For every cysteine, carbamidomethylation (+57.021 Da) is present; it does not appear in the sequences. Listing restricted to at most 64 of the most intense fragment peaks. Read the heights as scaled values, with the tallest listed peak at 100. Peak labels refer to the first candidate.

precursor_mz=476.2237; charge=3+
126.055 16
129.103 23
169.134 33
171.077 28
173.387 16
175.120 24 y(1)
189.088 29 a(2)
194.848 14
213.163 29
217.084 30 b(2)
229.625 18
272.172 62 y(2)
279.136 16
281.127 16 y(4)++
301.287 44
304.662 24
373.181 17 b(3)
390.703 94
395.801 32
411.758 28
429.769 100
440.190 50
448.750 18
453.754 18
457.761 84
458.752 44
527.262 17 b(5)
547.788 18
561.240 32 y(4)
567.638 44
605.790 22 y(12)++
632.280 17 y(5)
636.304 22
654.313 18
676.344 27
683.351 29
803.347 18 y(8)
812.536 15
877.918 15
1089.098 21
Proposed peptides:
#1 SERPGPGGGACEPR 0.99
PTMs: only the fixed ones; Molecular formula: C56H91N21O21S; Calculated mass: 1425.6419 Da; Precursor mass error: +5.2 ppm; Matched intensity: 23%; Backbone bonds with an ion: 8 of 13; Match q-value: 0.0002; Species: Homo sapiens

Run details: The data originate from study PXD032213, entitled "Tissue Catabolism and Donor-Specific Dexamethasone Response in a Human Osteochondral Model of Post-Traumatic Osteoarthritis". Taxonomy: Homo sapiens. The sample: material: articular cartilage; clinical group: normal (Collins grade 0-1); treatment: no treatment; time: 21 days culture; medium: low-glucose phenol red-free DMEM. Proteolytic enzyme: trypsin. Instrument = Q Exactive HF-X; fragmentation = HCD.